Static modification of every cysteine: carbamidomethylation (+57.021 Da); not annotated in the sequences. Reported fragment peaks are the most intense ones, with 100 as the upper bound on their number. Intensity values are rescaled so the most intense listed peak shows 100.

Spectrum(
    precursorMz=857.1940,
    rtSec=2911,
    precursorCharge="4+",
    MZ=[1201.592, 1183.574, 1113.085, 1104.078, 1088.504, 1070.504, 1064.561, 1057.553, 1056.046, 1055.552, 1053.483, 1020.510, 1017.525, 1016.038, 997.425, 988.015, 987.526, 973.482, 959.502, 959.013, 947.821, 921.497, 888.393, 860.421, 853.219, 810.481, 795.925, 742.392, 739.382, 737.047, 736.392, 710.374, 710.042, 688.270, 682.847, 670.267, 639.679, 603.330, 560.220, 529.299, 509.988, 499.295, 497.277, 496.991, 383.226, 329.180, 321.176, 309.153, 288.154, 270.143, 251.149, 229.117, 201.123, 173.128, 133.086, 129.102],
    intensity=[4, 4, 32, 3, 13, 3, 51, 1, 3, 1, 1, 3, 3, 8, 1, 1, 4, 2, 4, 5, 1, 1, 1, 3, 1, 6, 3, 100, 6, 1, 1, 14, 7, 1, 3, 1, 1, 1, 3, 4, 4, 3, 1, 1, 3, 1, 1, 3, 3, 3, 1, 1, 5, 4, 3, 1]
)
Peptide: SLSLQSEDLDLPPGGPTQIISTRPSVEAFGGTR 90%
Chemical formula: C148H241N41O52 | Error: -0.2 ppm | Explained intensity: 86% | Residues the ladder does not order: S1-L2, L4-Q5, S6-L9, P16-Q18, S21-R23, P24-R33
Annotation:
a2 173.128
b2 201.123
internal DL 229.117
b3-H2O 270.143
b3 288.154
internal PPGG 309.153
internal SLQ 329.180
b4-H2O 383.226
b5 529.299
y18^3 639.679
y13^2 682.847
y21^3 710.042
y21^3 iso1 710.374
y14^2 739.382
y22^3 742.392
y15^2 795.925
y18^2 959.013
b9 973.482
y19^2 987.526
y20^2 1016.038
y10 1020.510
y21-H2O^2 1055.552
y21-NH3^2 1056.046
y21^2 1064.561
b10-H2O 1070.504
b10 1088.504
y22-H2O^2 1104.078
y22^2 1113.085
b11-H2O 1183.574
b11 1201.592

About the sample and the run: The sample was obtained from Homo sapiens. The fragments were produced by HCD.